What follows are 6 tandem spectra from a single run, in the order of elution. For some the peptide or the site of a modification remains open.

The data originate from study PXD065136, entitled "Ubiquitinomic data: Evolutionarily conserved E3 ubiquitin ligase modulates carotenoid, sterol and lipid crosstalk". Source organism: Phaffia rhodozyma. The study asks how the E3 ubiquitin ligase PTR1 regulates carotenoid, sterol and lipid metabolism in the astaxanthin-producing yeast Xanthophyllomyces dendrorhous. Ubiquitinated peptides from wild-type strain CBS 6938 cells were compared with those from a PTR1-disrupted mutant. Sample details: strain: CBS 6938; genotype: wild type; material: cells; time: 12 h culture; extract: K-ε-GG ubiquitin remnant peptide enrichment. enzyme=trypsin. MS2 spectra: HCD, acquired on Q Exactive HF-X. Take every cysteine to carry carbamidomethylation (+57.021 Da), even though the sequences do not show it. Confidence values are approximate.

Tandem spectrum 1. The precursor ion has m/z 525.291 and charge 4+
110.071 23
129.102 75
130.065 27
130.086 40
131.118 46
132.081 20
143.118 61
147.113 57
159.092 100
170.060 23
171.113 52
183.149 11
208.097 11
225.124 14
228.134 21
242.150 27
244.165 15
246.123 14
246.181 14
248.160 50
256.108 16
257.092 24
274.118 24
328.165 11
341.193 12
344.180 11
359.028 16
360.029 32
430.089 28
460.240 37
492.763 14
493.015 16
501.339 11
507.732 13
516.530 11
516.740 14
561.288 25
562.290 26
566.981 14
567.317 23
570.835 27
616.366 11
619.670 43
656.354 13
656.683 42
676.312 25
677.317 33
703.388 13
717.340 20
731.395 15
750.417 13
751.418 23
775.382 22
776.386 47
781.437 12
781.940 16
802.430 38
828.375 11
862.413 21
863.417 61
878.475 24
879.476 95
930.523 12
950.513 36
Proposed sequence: LQGTHGVHGAPLKADDIAAVK
Conf.: near certain, 99%
Modifications: none
Bonds covered: 12 of 20
Neutral mass: 2097.135 Da
Fragment assignments:
110.071 23 imm. H
129.102 75 y1-H2O+
130.065 27 unassigned
130.086 40 y1-NH3+
131.118 46 unassigned
132.081 20 unassigned
143.118 61 unassigned
147.113 57 y1+
159.092 100 unassigned
170.060 23 unassigned
171.113 52 unassigned
183.149 11 unassigned
208.097 11 unassigned
225.124 14 b2-NH3+
228.134 21 unassigned
242.150 27 b2+
244.165 15 unassigned
246.123 14 unassigned
246.181 14 y2+
248.160 50 unassigned
256.108 16 unassigned
257.092 24 unassigned
274.118 24 unassigned
328.165 11 unassigned
341.193 12 unassigned
344.180 11 unassigned
359.028 16 unassigned
360.029 32 unassigned
430.089 28 unassigned
460.240 37 unassigned
492.763 14 unassigned
493.015 16 unassigned
501.339 11 y5+
507.732 13 unassigned
516.530 11 unassigned
516.740 14 unassigned
561.288 25 unassigned
562.290 26 unassigned
566.981 14 y17+++
567.317 23 y17+++ M+1
570.835 27 y11++
616.366 11 y6+
619.670 43 y19+++
656.354 13 unassigned
656.683 42 unassigned
676.312 25 unassigned
677.317 33 unassigned
703.388 13 y14++
717.340 20 unassigned
731.395 15 y7+
750.417 13 unassigned
751.418 23 unassigned
775.382 22 unassigned
776.386 47 unassigned
781.437 12 y16++
781.940 16 y16++ M+1
802.430 38 y8+
828.375 11 unassigned
862.413 21 unassigned
863.417 61 unassigned
878.475 24 unassigned
879.476 95 unassigned
930.523 12 y9+
950.513 36 unassigned
Another precursor seems to contribute: WSVDTPDTK (2+, m/z 524.75): y2+ = 248.160 | b2+ = 274.118 | y4+ = 460.240 | y5+ = 561.288 | y6+ = 676.312 | y7+ = 775.382 | y8+ = 862.413

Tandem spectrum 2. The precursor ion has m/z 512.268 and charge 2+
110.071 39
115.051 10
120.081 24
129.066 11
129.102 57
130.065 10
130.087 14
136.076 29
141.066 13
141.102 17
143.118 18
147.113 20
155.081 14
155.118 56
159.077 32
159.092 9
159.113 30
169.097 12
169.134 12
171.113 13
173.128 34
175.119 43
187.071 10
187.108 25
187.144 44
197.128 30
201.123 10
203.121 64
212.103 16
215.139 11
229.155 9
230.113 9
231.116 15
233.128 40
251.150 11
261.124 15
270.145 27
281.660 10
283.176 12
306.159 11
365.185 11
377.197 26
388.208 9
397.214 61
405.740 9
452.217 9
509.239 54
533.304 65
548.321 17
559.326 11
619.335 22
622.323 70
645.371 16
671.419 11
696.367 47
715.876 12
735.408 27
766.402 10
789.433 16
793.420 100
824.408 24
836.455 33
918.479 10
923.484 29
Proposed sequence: VMPYSTGLR
Conf.: likely, 70%
Neutral mass: 1022.521 Da
Fragment assignments:
110.071 39 unassigned
115.051 10 unassigned
120.081 24 unassigned
129.066 11 unassigned
129.102 57 unassigned
130.065 10 unassigned
130.087 14 unassigned
136.076 29 imm. Y
141.066 13 unassigned
141.102 17 unassigned
143.118 18 unassigned
147.113 20 unassigned
155.081 14 unassigned
155.118 56 unassigned
159.077 32 unassigned
159.092 9 unassigned
159.113 30 unassigned
169.097 12 unassigned
169.134 12 unassigned
171.113 13 unassigned
173.128 34 unassigned
175.119 43 y1+
187.071 10 unassigned
187.108 25 unassigned
187.144 44 unassigned
197.128 30 unassigned
201.123 10 unassigned
203.121 64 a2+
212.103 16 unassigned
215.139 11 unassigned
229.155 9 unassigned
230.113 9 unassigned
231.116 15 b2+
233.128 40 unassigned
251.150 11 unassigned
261.124 15 unassigned
270.145 27 unassigned
281.660 10 unassigned
283.176 12 unassigned
306.159 11 unassigned
365.185 11 unassigned
377.197 26 unassigned
388.208 9 y7-H2O++
397.214 61 y7++
405.740 9 unassigned
452.217 9 unassigned
509.239 54 unassigned
533.304 65 y5+
548.321 17 unassigned
559.326 11 unassigned
619.335 22 unassigned
622.323 70 unassigned
645.371 16 unassigned
671.419 11 unassigned
696.367 47 y6+
715.876 12 unassigned
735.408 27 unassigned
766.402 10 unassigned
789.433 16 unassigned
793.420 100 y7+
824.408 24 unassigned
836.455 33 unassigned
918.479 10 unassigned
923.484 29 unassigned
Another precursor seems to contribute: VSTLLGSSMK (2+, m/z 511.78): y1+ = 147.113 | b2+ = 187.108 | y3+ = 365.185 | y4+ = 452.217 | y5+ = 509.239 | y6+ = 622.323 | y7+ = 735.408 | y8+ = 836.455 | y9+ = 923.484

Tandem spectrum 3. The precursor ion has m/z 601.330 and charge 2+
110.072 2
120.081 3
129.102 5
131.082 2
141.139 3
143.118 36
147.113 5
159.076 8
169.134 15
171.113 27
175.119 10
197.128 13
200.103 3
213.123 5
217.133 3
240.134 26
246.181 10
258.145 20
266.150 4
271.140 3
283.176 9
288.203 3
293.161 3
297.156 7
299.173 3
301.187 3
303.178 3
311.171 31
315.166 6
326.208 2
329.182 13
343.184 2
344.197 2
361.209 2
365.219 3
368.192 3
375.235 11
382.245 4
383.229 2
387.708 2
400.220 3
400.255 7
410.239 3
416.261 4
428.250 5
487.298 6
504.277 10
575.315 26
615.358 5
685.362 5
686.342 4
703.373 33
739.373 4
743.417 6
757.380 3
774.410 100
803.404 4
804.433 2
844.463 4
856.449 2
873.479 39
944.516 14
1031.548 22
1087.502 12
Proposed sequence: GLSAVAQAESLR
Conf.: near certain, 99%
Modifications: none
Bonds covered: 10 of 11
Neutral mass: 1200.645 Da
Fragment assignments:
110.072 2 unassigned
120.081 3 unassigned
129.102 5 unassigned
131.082 2 internal-SA-CO
141.139 3 unassigned
143.118 36 a2+
147.113 5 unassigned
159.076 8 internal-SA
169.134 15 unassigned
171.113 27 b2+
175.119 10 y1+
197.128 13 unassigned
200.103 3 internal-AQ
213.123 5 unassigned
217.133 3 unassigned
240.134 26 b3-H2O+
246.181 10 unassigned
258.145 20 b3+
266.150 4 unassigned
271.140 3 internal-AQA
283.176 9 unassigned
288.203 3 y2+
293.161 3 unassigned
297.156 7 unassigned
299.173 3 internal-VAQ
301.187 3 a4+
303.178 3 unassigned
311.171 31 b4-H2O+
315.166 6 unassigned
326.208 2 unassigned
329.182 13 b4+
343.184 2 y6-H2O++
344.197 2 unassigned
361.209 2 unassigned
365.219 3 unassigned
368.192 3 unassigned
375.235 11 y3+
382.245 4 unassigned
383.229 2 unassigned
387.708 2 y7++
400.220 3 unassigned
400.255 7 a5+
410.239 3 b5-H2O+
416.261 4 unassigned
428.250 5 b5+
487.298 6 unassigned
504.277 10 y4+
575.315 26 y5+
615.358 5 unassigned
685.362 5 y6-H2O+
686.342 4 y6-NH3+
703.373 33 y6+
739.373 4 unassigned
743.417 6 unassigned
757.380 3 y7-NH3+
774.410 100 y7+
803.404 4 unassigned
804.433 2 unassigned
844.463 4 unassigned
856.449 2 y8-NH3+
873.479 39 y8+
944.516 14 y9+
1031.548 22 y10+
1087.502 12 unassigned

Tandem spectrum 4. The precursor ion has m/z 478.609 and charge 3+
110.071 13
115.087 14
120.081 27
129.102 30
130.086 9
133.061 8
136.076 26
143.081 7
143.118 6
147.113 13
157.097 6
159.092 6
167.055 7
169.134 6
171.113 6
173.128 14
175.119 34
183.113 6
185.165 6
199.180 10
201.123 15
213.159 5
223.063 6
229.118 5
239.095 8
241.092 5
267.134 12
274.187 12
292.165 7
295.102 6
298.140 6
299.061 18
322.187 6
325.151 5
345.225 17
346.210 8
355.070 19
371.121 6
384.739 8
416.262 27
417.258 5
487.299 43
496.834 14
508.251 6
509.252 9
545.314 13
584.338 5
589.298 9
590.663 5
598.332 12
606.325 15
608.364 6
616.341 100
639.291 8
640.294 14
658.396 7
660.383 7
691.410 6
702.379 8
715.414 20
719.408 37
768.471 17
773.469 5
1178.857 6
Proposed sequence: YKVTNIVEAAAVR
Conf.: near certain, 99%
Modifications: none
Bonds covered: 9 of 12
Neutral mass: 1432.805 Da
Fragment assignments:
110.071 13 unassigned
115.087 14 internal-AA-CO
120.081 27 unassigned
129.102 30 unassigned
130.086 9 unassigned
133.061 8 unassigned
136.076 26 imm. Y
143.081 7 internal-AA
143.118 6 internal-AV-CO
147.113 13 unassigned
157.097 6 unassigned
159.092 6 unassigned
167.055 7 unassigned
169.134 6 unassigned
171.113 6 internal-AV
173.128 14 internal-VT-CO
175.119 34 y1+
183.113 6 internal-VT-H2O
185.165 6 internal-IV-CO
199.180 10 unassigned
201.123 15 internal-VT
213.159 5 internal-IV
223.063 6 unassigned
229.118 5 internal-VE
239.095 8 unassigned
241.092 5 unassigned
267.134 12 unassigned
274.187 12 y2+
292.165 7 b2+
295.102 6 unassigned
298.140 6 unassigned
299.061 18 unassigned
322.187 6 unassigned
325.151 5 unassigned
345.225 17 y3+
346.210 8 unassigned
355.070 19 unassigned
371.121 6 unassigned
384.739 8 unassigned
416.262 27 y4+
417.258 5 unassigned
487.299 43 y5+
496.834 14 unassigned
508.251 6 unassigned
509.252 9 unassigned
545.314 13 unassigned
584.338 5 unassigned
589.298 9 b5-NH3+
590.663 5 unassigned
598.332 12 y6-H2O+
606.325 15 b5+
608.364 6 unassigned
616.341 100 y6+
639.291 8 unassigned
640.294 14 unassigned
658.396 7 unassigned
660.383 7 unassigned
691.410 6 a6+
702.379 8 b6-NH3+
715.414 20 y7+
719.408 37 b6+
768.471 17 unassigned
773.469 5 unassigned
1178.857 6 unassigned

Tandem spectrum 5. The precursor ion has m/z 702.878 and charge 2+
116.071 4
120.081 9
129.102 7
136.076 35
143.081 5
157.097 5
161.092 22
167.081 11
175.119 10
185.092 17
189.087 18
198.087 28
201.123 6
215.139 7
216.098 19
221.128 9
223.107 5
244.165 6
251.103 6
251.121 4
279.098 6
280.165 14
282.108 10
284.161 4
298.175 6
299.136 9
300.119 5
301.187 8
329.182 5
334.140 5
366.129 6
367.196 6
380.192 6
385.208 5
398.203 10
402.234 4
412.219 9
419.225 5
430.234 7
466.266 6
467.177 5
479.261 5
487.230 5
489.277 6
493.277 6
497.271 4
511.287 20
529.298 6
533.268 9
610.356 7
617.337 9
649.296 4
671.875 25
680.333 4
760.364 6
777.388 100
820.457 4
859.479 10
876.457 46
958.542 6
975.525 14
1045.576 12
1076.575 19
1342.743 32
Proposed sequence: GSALTVVPFNQGSK
Conf.: near certain, 99%
Modifications: none
Bonds covered: 8 of 13
Neutral mass: 1403.741 Da
Fragment assignments:
116.071 4 unassigned
120.081 9 imm. F
129.102 7 y1-H2O+
136.076 35 unassigned
143.081 5 unassigned
157.097 5 unassigned
161.092 22 unassigned
167.081 11 unassigned
175.119 10 unassigned
185.092 17 unassigned
189.087 18 unassigned
198.087 28 b3-H2O+
201.123 6 internal-TV
215.139 7 internal-LT
216.098 19 b3+
221.128 9 unassigned
223.107 5 unassigned
244.165 6 unassigned
251.103 6 unassigned
251.121 4 unassigned
279.098 6 unassigned
280.165 14 unassigned
282.108 10 unassigned
284.161 4 unassigned
298.175 6 unassigned
299.136 9 unassigned
300.119 5 unassigned
301.187 8 a4+
329.182 5 b4+
334.140 5 unassigned
366.129 6 unassigned
367.196 6 unassigned
380.192 6 y7-H2O++
385.208 5 unassigned
398.203 10 unassigned
402.234 4 a5+
412.219 9 b5-H2O+
419.225 5 y4+
430.234 7 b5+
466.266 6 unassigned
467.177 5 unassigned
479.261 5 y9-H2O++
487.230 5 internal-PFNQ
489.277 6 unassigned
493.277 6 unassigned
497.271 4 unassigned
511.287 20 b6-H2O+
529.298 6 b6+
533.268 9 y5+
610.356 7 b7-H2O+
617.337 9 unassigned
649.296 4 unassigned
671.875 25 unassigned
680.333 4 y6+
760.364 6 y7-NH3+
777.388 100 y7+
820.457 4 unassigned
859.479 10 unassigned
876.457 46 y8+
958.542 6 unassigned
975.525 14 y9+
1045.576 12 unassigned
1076.575 19 y10+
1342.743 32 unassigned

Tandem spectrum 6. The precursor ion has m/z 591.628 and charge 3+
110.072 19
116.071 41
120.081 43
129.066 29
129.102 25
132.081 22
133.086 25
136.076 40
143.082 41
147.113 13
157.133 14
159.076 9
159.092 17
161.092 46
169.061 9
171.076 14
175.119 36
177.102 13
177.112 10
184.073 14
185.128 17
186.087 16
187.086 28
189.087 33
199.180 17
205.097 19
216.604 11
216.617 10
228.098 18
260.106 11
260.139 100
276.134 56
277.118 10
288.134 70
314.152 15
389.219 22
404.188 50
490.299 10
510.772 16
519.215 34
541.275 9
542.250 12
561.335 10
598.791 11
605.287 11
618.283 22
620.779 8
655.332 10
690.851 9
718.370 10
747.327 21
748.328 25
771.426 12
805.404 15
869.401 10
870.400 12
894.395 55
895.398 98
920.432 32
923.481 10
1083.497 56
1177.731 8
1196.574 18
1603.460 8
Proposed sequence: STGFALIYDDEASQKK
Conf.: near certain, 99%
Modifications: none
Bonds covered: 11 of 15
Neutral mass: 1771.862 Da
Fragment assignments:
110.072 19 unassigned
116.071 41 unassigned
120.081 43 imm. F
129.066 29 unassigned
129.102 25 y1-H2O+
132.081 22 unassigned
133.086 25 unassigned
136.076 40 imm. Y
143.082 41 unassigned
147.113 13 y1+
157.133 14 unassigned
159.076 9 unassigned
159.092 17 unassigned
161.092 46 a2+
169.061 9 unassigned
171.076 14 b2-H2O+
175.119 36 unassigned
177.102 13 unassigned
177.112 10 unassigned
184.073 14 unassigned
185.128 17 unassigned
186.087 16 unassigned
187.086 28 unassigned
189.087 33 b2+
199.180 17 unassigned
205.097 19 unassigned
216.604 11 unassigned
216.617 10 unassigned
228.098 18 b3-H2O+
260.106 11 unassigned
260.139 100 unassigned
276.134 56 internal-GFA
277.118 10 unassigned
288.134 70 unassigned
314.152 15 unassigned
389.219 22 internal-GFAL
404.188 50 unassigned
490.299 10 y4+
510.772 16 unassigned
519.215 34 unassigned
541.275 9 unassigned
542.250 12 y9++
561.335 10 y5+
598.791 11 y10++
605.287 11 unassigned
618.283 22 unassigned
620.779 8 unassigned
655.332 10 y11++
690.851 9 y12++
718.370 10 unassigned
747.327 21 unassigned
748.328 25 unassigned
771.426 12 unassigned
805.404 15 y7+
869.401 10 unassigned
870.400 12 unassigned
894.395 55 unassigned
895.398 98 unassigned
920.432 32 y8+
923.481 10 unassigned
1083.497 56 b10+
1177.731 8 unassigned
1196.574 18 y10+
1603.460 8 unassigned